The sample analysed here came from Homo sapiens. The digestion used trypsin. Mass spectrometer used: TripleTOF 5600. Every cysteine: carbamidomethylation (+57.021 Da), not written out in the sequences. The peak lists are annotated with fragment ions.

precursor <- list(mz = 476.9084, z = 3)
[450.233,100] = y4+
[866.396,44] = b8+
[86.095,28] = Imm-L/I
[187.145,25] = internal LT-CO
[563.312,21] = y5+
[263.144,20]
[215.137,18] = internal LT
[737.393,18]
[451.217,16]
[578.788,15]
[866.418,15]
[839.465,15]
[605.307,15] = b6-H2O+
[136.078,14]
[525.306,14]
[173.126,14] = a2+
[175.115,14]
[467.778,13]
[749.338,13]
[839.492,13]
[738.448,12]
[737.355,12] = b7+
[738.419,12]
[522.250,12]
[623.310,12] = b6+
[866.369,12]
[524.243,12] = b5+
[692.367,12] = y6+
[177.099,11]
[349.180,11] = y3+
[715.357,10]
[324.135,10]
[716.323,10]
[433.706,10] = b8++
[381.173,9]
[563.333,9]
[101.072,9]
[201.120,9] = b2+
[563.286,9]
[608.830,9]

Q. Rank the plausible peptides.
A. SLGHEVNELTSSR 0.99

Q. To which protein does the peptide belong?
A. Girdin (CCDC88A, Q3V6T2), residues 449 to 461.